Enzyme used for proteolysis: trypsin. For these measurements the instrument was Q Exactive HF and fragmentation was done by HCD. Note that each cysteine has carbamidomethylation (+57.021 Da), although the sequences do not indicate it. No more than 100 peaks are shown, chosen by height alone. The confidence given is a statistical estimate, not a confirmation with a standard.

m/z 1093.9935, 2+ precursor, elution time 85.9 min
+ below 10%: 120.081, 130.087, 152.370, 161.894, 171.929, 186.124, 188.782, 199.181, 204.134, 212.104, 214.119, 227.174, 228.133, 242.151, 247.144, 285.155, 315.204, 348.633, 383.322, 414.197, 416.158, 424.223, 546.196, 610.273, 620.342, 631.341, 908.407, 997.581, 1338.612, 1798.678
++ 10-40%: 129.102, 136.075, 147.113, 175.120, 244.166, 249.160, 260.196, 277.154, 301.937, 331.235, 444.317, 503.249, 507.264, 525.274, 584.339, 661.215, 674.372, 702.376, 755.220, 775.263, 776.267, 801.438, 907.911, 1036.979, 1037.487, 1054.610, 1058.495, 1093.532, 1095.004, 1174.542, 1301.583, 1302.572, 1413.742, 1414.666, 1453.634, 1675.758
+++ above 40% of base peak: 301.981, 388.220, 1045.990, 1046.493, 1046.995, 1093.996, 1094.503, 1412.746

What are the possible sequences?
NPGM(+15.99)EDDPTCGPIIDDIAIK
Estimated probability: 90%
Other possibilities: none

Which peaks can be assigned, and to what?
prec²⁺ 1093.996
prec²⁺ isotope 1094.503
y13 1412.746
y13 isotope 1413.742
b7 775.263
y19²⁺ isotope 1037.487
y1 147.113
y19²⁺ 1036.979
y10 1054.610
y6 674.372
y3 331.235
internal-PGM(+15.99)EDD 661.215
prec²⁺ 2nd isotope 1095.004
b7 isotope 776.267
y4 444.317
y1-H2O 129.102
y2 260.196
b4 416.158
b2 212.104
y9 997.581
y1-NH3 130.087
Probable second peptide in the scan: GGAVDLNFLNEEESEPATAPK, 2+, precursor 1094.52. Ions: y2 244.166, b4 285.155, y3 315.204, y6 584.339, y10 1058.495, y12 1301.583, y13 1414.666